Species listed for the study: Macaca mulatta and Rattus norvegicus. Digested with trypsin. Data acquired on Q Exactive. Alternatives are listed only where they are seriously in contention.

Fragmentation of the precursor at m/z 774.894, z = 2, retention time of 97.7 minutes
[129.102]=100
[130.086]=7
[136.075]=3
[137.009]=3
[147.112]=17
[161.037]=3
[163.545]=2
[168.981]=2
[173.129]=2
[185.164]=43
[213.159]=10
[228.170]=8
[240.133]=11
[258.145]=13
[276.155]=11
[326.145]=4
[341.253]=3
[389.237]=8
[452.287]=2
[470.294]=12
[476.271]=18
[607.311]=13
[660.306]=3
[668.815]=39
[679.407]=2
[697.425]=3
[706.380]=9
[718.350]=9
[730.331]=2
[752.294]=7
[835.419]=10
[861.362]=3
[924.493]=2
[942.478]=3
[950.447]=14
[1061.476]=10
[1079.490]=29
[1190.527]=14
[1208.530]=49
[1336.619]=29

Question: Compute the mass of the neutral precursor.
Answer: 1547.773 Da [(m/z − 1.00728) × 2].

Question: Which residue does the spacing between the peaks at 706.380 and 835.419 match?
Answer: The interval measures 129.039 and matches glutamate (E), residue mass 129.043.

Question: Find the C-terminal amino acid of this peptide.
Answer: It is lysine (K).

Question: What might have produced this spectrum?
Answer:
* LVKEEDEVMSLEK 99%

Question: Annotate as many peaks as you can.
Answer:
129.102 y1-H2O
1208.530 y10
185.164 a2
668.815 y11++
1079.490 y9
1336.619 y11
476.271 y4
147.112 y1
950.447 y8
1190.527 y10-H2O
258.145 y2-H2O
607.311 y5
470.294 b4
276.155 y2
1061.476 y9-H2O
835.419 y7
213.159 b2
706.380 y6
718.350 y12++
228.170 internal VK
389.237 y3
130.086 y1-NH3
660.306 y11-NH3++
942.478 b8
341.253 b3
452.287 b4-H2O

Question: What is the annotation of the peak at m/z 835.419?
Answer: m/z 835.419: y7, the last 7 residues (EVMSLEK), charge 1+.

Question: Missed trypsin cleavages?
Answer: Count: 1. Location: after K3.